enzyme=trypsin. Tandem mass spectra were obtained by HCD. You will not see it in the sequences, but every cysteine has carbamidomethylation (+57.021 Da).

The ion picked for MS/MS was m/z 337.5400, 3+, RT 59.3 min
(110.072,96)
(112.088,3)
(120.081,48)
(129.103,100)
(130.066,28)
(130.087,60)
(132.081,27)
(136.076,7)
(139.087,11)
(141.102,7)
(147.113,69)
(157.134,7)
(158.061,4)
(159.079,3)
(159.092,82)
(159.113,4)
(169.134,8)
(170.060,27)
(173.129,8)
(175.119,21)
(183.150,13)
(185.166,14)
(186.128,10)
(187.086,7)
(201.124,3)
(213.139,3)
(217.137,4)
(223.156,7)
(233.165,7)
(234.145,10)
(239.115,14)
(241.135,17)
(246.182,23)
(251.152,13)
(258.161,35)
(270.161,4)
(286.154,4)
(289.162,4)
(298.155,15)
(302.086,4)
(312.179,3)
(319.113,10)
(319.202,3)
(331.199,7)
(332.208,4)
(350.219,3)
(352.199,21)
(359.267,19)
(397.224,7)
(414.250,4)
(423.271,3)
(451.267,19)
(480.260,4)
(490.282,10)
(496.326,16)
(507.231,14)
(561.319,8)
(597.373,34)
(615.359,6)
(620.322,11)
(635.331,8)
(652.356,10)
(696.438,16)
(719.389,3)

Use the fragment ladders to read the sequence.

Since the precursor at m/z 337.5400 has charge 3+, its neutral mass is 1009.598 Da.

y series, C-terminal residue first, counted from water plus a proton (19.018):
y1 147.113: +128.095 = K
y2 246.182: +99.069 = V
y3 359.267: +113.085 = L/I
y4 496.326: +137.059 = H
y5 597.373: +101.047 = T
y6 696.438: +99.065 = V
Remainder from the last y ion to MH+: 314.17 = a gap (could be K + W, in either order)

b ions: N-terminus first, starting mass one proton (1.007):
b(n) 414.250: +413.243 = unidentified residues
b(n) 652.356: +238.106 = a gap (could be H + T, in either order)
Step from the final b ion to the whole peptide (MH+ - H2O): 340.24 = unidentified residues

Sequence with mass gaps: <314.17>VTHLVK. Each L may be isoleucine.

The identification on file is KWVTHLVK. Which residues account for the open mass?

314.17 Da is KW, whose residues add up to 314.174.
Its calculated mass is 1009.607 Da, and the precursor gives 1009.598.

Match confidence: fairly high
Ion assignments: 129.103 -> y_1-H2O, 110.072 -> imm(H), 159.092 -> imm(W), 147.113 -> y_1, 130.087 -> y_1-NH3, 258.161 -> int(WV-CO), 597.373 -> y_5, 246.182 -> y_2, 352.199 -> int(THL), 451.267 -> int(VTHL), 359.267 -> y_3, 696.438 -> y_6, 496.326 -> y_4, 298.155 -> b_2-NH3, 239.115 -> int(TH), 251.152 -> int(HL), 652.356 -> b_5, 173.129 -> int(VT-CO), 635.331 -> b_5-NH3, 223.156 -> int(HL-CO), 397.224 -> b_3-NH3, 414.250 -> b_3, 286.154 -> int(WV), 201.124 -> int(VT), 350.219 -> int(HLV)